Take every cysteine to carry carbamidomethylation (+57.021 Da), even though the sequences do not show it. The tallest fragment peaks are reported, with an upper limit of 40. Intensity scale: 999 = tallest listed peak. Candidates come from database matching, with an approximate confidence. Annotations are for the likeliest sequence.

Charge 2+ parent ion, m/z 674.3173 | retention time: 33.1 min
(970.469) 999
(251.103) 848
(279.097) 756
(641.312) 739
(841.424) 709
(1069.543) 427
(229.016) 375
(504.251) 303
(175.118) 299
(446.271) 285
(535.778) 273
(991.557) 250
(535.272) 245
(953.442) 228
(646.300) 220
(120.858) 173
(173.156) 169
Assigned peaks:
175.118  y1
504.251  y4
641.312  y5
841.424  y7
970.469  y8
1069.543  y9
535.272  y9++
279.097  b2
953.442  y8-NH3
251.103  a2
535.778  y9++ iso1
Assignment: DYVESLHQNSR (0.99)
Mods: none
Molecular formula: C56H86N18O21
Calculated mass: 1346.6215 Da
Precursor mass error: -1.1 ppm
Bonds covered: 6 of 10
Protein's organism: Homo sapiens
Measured neutral mass: 1346.620 Da

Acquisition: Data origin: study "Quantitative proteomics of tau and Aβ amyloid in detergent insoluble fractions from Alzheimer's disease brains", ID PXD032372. Sample origin: Homo sapiens. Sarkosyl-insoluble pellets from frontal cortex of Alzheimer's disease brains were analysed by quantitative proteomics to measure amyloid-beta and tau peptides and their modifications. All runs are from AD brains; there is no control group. The sample: material: frontal cortex; clinical group: Alzheimer's disease. Digestion of the proteins employed trypsin. Instrument used: Orbitrap Eclipse. Fragmentation used: HCD.